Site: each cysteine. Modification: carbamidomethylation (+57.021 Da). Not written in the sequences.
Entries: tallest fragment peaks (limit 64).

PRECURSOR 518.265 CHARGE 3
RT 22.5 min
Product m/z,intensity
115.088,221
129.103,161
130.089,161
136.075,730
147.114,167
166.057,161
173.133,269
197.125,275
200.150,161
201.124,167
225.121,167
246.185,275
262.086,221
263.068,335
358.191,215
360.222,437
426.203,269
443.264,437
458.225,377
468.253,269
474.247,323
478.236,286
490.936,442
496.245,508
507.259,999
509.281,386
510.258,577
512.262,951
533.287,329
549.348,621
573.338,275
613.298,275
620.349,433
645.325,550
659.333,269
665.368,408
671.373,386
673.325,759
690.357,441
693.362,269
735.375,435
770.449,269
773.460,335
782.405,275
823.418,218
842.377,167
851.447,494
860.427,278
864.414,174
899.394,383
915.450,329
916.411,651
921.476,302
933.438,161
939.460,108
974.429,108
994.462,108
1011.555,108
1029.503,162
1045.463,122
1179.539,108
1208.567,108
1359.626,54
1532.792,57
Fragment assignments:
- y(1), 147.114
- y(2), 246.185
- y(3), 360.222
- y(4), 507.259
- y(5), 620.349
- y(6), 735.375
- b(5), 690.357
- b(7), 933.438
- y(1)-H2O, 129.103
- y(4)-CH4SO, 443.264
- y(6)-CH4SO, 671.373
- b(2)-NH3, 225.121
- b(4)-H2O, 509.281
- b(4)-NH3, 510.258
- b(5)-NH3, 673.325
- b(7)-H2O, 915.450
- b(7)-NH3, 916.411
- b(7)-H2O++, 458.225
- b(8)-NH3, 1029.503
- p-H2O+++, 512.262
- M(ox)N internal, 262.086
- imm. Y, 136.075
Sequence: QIREYQDLM(ox)NVK
Match confidence: confident
Runners-up: -
Molecular formula: C66H109N19O22S | Matched intensity: 47%

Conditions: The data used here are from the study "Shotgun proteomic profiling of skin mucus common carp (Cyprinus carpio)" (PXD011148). Species sampled: Cyprinus carpio. Digestion of the proteins employed trypsin. Mass spectrometer used: TripleTOF 5600.